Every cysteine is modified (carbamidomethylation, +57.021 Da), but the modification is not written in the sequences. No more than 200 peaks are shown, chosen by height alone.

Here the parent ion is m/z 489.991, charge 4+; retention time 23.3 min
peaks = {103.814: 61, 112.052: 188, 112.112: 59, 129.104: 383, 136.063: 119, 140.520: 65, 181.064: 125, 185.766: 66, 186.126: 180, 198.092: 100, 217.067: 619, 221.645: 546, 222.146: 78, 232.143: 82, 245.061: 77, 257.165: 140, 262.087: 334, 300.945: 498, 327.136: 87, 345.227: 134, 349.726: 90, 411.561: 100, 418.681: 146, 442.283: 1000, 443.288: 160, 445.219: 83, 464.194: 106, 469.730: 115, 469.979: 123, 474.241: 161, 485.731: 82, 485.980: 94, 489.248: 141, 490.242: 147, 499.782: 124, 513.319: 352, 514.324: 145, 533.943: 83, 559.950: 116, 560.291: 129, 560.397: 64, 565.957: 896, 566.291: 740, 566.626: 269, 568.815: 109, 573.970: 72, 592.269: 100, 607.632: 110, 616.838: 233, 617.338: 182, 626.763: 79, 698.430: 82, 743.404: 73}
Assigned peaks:
ion	m/z
y2+ +GR	232.143
y3+ +I	345.227
y4+ +P	442.283
y4++	221.645
y5+ +A	513.319
y5++	257.165
y7+ +GK	698.430
y7++	349.726
y11++	499.782
y13++ +PH	616.838
y13+++	411.561
y17+++	565.957
b2+ +M[Oxidation]N	262.087
b2-CH4SO+	198.092
b2-NH3+	245.061
parent-NH3++++	485.731
internal-GK	186.126
internal-PND	327.136
internal-PNDH	464.194
y4++ 13C	222.146
y4+ 13C	443.288
parent-NH3++++ 13C	485.980
y5+ 13C	514.324
y17+++ 13C	566.291
y17+++ 13C2	566.626
y13++ 13C	617.338
Sequences that fit:
1. M[Oxidation]NPNDHPHGGGEGKAPIGR | 0.90
Modifications: oxidation on M1; Chemical formula: C80H125N29O27S; Calculated mass: 1955.9020 Da; Intensity explained: 61%; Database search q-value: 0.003

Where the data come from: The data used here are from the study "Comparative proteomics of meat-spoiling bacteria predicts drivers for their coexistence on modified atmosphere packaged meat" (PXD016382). Sample conditions: material: bacterial cells; medium: meat simulation medium; time: exponential growth phase. Digested with trypsin. These are HCD spectra acquired on Q Exactive HF-X.